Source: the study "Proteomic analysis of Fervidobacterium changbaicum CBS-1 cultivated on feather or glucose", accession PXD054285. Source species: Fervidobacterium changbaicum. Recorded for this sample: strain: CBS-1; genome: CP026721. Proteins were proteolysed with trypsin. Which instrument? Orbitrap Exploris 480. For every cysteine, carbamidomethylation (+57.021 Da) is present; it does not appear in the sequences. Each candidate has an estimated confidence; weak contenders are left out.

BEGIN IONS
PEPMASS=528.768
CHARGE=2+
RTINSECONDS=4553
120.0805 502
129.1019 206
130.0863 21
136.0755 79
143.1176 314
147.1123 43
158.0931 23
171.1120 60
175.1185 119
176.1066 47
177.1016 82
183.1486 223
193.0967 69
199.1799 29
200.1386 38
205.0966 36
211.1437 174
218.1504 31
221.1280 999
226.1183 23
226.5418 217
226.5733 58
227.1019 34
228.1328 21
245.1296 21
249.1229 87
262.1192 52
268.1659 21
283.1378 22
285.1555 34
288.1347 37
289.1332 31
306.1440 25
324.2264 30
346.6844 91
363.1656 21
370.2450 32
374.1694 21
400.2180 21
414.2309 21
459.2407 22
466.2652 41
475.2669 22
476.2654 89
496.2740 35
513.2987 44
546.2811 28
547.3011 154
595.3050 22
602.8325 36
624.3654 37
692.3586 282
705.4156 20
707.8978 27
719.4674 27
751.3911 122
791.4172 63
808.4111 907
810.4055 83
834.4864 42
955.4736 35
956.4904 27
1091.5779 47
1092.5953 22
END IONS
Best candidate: TFGGFAGLMR
Assignment confidence: 99%
Formula: C48H73N13O12S
Protein: ABC transporter permease (CBS1_06680, A0ABX5QSQ9)
Position in protein: 196-205
Species: Fervidobacterium changbaicum
Neutral mass: 1055.521 Da
Ion assignments: y1 at 175.1185, y4 at 476.2654, y5 at 547.3011, y8 at 808.4111, y9 at 955.4736, b2 at 249.1229, b3 at 306.1440, b4 at 363.1656, y1-NH3 at 158.0931, y2-NH3 at 289.1332, y4-NH3 at 459.2407, b3-H2O at 288.1347, a2 at 221.1280, int. GL-CO at 143.1176, int. GL at 171.1120, int. FG-CO at 177.1016, int. FG at 205.0966, int. LM at 245.1296, int. FGG at 262.1192, immonium F at 120.0805